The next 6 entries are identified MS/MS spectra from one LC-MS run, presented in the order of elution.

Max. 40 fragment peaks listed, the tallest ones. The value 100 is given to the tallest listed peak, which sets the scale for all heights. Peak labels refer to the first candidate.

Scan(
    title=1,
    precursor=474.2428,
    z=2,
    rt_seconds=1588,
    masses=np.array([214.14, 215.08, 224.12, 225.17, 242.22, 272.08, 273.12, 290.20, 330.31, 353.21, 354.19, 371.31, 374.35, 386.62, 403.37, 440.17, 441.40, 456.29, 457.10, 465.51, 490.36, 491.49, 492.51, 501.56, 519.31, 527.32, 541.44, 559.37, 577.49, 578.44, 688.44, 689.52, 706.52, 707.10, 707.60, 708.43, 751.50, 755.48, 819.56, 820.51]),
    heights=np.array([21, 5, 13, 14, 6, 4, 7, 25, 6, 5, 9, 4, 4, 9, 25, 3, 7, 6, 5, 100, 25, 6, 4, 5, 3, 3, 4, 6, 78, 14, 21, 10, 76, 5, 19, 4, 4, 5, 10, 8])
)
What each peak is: 214.14 is a2, 224.12 is b2-H2O, 225.17 is b2-NH3, 242.22 is b2, 290.20 is y2, 353.21 is b3-H2O, 354.19 is b3-NH3, 371.31 is b3, 403.37 is y3, 441.40 is b4-NH3, 465.51 is precursor-H2O^2, 490.36 is y4, 491.49 is y4 isotope, 527.32 is b5-H2O, 559.37 is y5-H2O, 577.49 is y5, 578.44 is y5 isotope, 688.44 is y6-H2O, 689.52 is y6-H2O isotope, 706.52 is y6, 755.48 is b7-H2O, 819.56 is y7
Proposed sequence: QLESSIDR [99%]
Calculated monoisotopic mass: 946.4720 Da; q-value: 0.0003; Precursor neutral mass: 946.471 Da

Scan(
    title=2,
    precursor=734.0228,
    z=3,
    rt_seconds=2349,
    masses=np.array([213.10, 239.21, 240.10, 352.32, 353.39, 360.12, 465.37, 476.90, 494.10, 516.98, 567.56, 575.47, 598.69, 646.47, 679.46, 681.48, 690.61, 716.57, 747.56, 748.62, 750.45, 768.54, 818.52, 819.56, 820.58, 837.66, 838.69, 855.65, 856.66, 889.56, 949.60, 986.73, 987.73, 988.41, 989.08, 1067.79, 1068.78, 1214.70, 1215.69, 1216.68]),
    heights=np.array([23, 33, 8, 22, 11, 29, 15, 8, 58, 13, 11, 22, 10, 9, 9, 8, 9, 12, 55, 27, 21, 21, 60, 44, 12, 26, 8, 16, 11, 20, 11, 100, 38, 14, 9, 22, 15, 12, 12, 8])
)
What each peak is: 239.21 is b2, 352.32 is b3, 465.37 is b4, 476.90 is b9^2, 494.10 is y10^2, 567.56 is y11^2, 575.47 is y5, 681.48 is b6, 690.61 is y6, 747.56 is y7, 748.62 is y7 isotope, 750.45 is b7-H2O, 768.54 is b7, 818.52 is y8, 855.65 is b8, 856.66 is b8 isotope, 889.56 is y9, 986.73 is y10, 987.73 is y10 isotope, 1214.70 is b11
Proposed sequence: THIISESSPDM(+15.99)PAAGDVTLSR [99%]
Calculated monoisotopic mass: 2199.0478 Da; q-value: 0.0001; Precursor neutral mass: 2199.047 Da

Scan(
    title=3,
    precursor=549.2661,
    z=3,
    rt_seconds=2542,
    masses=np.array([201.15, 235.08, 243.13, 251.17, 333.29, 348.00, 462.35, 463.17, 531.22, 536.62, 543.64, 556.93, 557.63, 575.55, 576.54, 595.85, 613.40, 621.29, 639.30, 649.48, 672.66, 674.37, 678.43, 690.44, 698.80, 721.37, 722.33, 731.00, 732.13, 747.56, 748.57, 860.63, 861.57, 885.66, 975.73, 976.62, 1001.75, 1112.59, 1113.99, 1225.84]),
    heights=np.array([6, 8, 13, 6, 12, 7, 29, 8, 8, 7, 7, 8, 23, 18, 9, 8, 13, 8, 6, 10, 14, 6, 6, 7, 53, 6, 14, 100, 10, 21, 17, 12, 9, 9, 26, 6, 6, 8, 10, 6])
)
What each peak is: 333.29 is y3, 462.35 is y4, 463.17 is y4 isotope, 536.62 is b10^2, 543.64 is precursor-H2O^3, 556.93 is y10^2, 575.55 is y5, 576.54 is y5 isotope, 613.40 is y11^2, 690.44 is y6, 747.56 is y7, 860.63 is y8, 975.73 is y9, 976.62 is y9 isotope, 1112.59 is y10, 1225.84 is y11
Proposed sequence: SVSM(+15.99)LHDLGDLEASR [99%]
Calculated monoisotopic mass: 1644.7777 Da; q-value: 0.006; Precursor neutral mass: 1644.776 Da

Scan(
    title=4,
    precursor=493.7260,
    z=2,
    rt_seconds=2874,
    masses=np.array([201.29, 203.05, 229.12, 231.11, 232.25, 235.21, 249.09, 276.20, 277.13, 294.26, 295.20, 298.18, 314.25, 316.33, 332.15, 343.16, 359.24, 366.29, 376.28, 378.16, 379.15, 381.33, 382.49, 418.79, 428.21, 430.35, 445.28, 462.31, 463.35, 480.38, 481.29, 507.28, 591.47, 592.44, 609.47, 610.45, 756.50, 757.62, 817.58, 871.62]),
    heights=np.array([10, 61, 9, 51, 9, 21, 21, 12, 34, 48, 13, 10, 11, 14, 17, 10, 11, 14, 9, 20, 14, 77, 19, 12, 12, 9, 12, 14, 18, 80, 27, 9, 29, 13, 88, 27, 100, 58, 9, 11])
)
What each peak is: 203.05 is a2, 231.11 is b2, 276.20 is y2-H2O, 294.26 is y2, 378.16 is b3, 381.33 is y3, 382.49 is y3 isotope, 462.31 is y4-H2O, 463.35 is y4-NH3, 480.38 is y4, 481.29 is y4 isotope, 507.28 is b4, 609.47 is y5, 610.45 is y5 isotope, 756.50 is y6, 757.62 is y6 isotope, 871.62 is y7
Proposed sequence: DDFEVSFK [99%]
Calculated monoisotopic mass: 985.4393 Da; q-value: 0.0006; Precursor neutral mass: 985.437 Da

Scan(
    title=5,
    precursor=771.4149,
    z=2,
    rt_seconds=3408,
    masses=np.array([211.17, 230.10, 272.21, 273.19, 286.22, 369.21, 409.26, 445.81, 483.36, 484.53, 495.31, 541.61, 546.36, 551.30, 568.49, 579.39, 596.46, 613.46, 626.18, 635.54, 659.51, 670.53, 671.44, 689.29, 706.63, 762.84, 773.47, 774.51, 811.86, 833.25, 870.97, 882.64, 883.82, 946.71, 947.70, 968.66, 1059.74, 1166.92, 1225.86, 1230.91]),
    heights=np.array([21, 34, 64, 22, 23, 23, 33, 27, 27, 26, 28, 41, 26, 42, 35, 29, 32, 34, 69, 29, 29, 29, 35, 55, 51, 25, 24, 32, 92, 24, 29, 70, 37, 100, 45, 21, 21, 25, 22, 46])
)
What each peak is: 369.21 is b4, 483.36 is b5, 568.49 is a6, 579.39 is b6-NH3, 596.46 is b6, 635.54 is y5, 762.84 is precursor-H2O^2, 946.71 is y8, 947.70 is y8 isotope, 1059.74 is y9, 1230.91 is y11
Proposed sequence: TPIGNLPVDVEM(+15.99)IK [90%]
Calculated monoisotopic mass: 1540.8171 Da; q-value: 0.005; Precursor neutral mass: 1540.815 Da

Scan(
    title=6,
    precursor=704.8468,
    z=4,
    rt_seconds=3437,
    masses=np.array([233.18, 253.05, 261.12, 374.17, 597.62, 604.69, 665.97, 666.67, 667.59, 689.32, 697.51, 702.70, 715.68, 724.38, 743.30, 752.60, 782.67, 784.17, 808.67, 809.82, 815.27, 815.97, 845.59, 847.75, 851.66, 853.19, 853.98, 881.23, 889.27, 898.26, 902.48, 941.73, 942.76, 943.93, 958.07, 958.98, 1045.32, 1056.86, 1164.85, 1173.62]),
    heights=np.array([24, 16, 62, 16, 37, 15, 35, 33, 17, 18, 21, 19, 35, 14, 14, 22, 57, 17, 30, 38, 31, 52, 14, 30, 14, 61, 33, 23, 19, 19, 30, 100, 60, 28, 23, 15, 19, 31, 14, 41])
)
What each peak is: 233.18 is a2, 261.12 is b2, 374.17 is b3, 597.62 is y10^2, 665.97 is y11^2, 697.51 is y6-H2O, 715.68 is y6, 815.27 is y21^3, 853.19 is y22^3, 881.23 is b15^2, 889.27 is y15^2, 941.73 is y8, 942.76 is y8 isotope, 1056.86 is y9
Proposed sequence: LM(+15.99)IVSDLDHTMVDHHDPENLSLLR [85%]; or something unlisted [15%]
Calculated monoisotopic mass: 2815.3633 Da; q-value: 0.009; Precursor neutral mass: 2815.358 Da

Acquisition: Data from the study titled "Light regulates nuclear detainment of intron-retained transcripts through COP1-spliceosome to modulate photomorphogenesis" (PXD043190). The sample was taken from Arabidopsis thaliana. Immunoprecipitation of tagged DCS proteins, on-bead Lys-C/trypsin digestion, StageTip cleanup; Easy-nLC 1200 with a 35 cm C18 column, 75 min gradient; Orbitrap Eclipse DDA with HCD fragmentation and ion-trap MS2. The sample: genotype: DCS4 overexpression (Flag tag); treatment: immunoprecipitation bait DCS4 (Flag tag). Protein digestion was performed with trypsin. The spectra were recorded with HCD fragmentation. Expect fragment mass errors of up to 0.5 m/z.